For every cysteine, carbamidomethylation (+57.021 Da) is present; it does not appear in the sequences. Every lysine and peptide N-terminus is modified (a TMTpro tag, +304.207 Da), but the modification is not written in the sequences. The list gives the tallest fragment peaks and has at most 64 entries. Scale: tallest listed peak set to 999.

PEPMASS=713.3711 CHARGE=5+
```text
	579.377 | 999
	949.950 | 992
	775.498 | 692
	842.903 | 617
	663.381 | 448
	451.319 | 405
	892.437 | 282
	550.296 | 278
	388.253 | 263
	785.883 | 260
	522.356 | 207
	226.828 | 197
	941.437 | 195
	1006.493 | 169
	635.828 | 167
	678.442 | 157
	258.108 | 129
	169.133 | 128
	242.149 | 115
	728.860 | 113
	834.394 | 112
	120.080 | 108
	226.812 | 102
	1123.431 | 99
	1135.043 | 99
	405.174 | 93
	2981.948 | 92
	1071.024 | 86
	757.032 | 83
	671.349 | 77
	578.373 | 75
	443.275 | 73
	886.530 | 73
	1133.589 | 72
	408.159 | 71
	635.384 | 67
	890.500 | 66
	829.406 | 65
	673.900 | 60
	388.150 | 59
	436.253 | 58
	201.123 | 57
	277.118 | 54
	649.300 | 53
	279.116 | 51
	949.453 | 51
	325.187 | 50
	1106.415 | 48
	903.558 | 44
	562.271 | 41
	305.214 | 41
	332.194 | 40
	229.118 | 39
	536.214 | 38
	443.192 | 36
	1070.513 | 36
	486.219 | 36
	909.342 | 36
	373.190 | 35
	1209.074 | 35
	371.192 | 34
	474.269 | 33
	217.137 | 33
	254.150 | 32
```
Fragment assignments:
120.080,F immonium
201.123,int DI-CO
229.118,int DI
242.149,int IQ
254.150,int PVG
258.108,int QE
277.118,int EF
279.116,int FM
305.214,whole tag
325.187,int QPV
371.192,int IQE
373.190,int MIQ
388.253,y5++
405.174,int QEF
408.159,int EFM
436.253,b1+
451.319,y1+
486.219,int DIQE
522.356,y2+
536.214,int QEFM
550.296,b2+
579.377,y3+
635.384,a3+
635.828,b9++
663.381,b3+
671.349,b10++
678.442,y4+
728.860,b11++
775.498,y5+
785.883,b12++
834.394,b13-NH3++
842.903,b13++
886.530,y6-NH3+
890.500,b5+
892.437,b14++
903.558,y6+
941.437,b15-NH3++
949.950,b15++
1006.493,b16++
1070.513,b17++
1071.024,b17++ M+1
1133.589,b8+
1135.043,b18++
Peptide call: MNIINGGEHADNNVDIQEFMIQPVGAK, probability 0.99
Modifications: only the fixed ones
Mass error: -0.4 ppm
Matched intensity: 85%
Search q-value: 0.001
Measured neutral mass: 3561.819 Da
Order not fixed by the main ion series: I4-N5, G6-E8, F19-I21

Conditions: The digestion used trypsin. What were the spectra measured on? Orbitrap Fusion Lumos.